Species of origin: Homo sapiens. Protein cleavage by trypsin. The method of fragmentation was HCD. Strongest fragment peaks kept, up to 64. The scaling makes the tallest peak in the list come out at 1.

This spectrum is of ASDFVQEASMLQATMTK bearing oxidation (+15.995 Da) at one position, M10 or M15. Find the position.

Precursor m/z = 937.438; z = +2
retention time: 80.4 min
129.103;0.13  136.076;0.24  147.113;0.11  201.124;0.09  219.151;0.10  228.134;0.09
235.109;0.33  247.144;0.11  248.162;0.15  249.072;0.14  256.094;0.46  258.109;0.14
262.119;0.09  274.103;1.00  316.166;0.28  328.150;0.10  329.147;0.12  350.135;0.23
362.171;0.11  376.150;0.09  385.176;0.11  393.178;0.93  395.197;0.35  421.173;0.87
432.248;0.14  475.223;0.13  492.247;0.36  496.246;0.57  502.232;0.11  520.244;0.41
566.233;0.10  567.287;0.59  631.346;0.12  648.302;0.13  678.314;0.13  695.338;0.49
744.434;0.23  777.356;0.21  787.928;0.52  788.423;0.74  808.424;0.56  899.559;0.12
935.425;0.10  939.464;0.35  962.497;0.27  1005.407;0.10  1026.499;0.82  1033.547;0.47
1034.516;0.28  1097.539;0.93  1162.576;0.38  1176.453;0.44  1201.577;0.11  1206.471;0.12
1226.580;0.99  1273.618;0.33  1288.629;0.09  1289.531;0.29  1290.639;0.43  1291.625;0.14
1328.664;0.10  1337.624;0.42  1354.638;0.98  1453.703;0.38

The site is M15: ASDFVQEASMLQATM(ox)TK. The observation of y(4)+ at 496.246, y(5)+ at 567.287 and y(7)+ at 808.424 is consistent with M15 and inconsistent with M10.

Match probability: 0.99
Assigned peaks:
147.113	y(1)+
248.162	y(2)+
395.197	y(3)+
496.246	y(4)+
567.287	y(5)+
695.338	y(6)+
808.424	y(7)+
939.464	y(8)+
1026.499	y(9)+
1097.539	y(10)+
1226.580	y(11)+
1354.638	y(12)+
1453.703	y(13)+
274.103	b(3)+
421.173	b(4)+
520.244	b(5)+
648.302	b(6)+
777.356	b(7)+
935.425	b(9)+
129.103	y(1)-H2O+
432.248	y(4)-CH4SO+
631.346	y(6)-CH4SO+
678.314	y(6)-NH3+
962.497	y(9)-CH4SO+
1162.576	y(11)-CH4SO+
1290.639	y(12)-CH4SO+
1337.624	y(12)-NH3+
256.094	b(3)-H2O+
502.232	b(5)-H2O+
393.178	a(4)+
492.247	a(5)+
219.151	int. FV-CO
228.134	int. VQ
247.144	int. FV
258.109	int. QE
329.147	int. QEA
350.135	int. SDF
362.171	int. DFV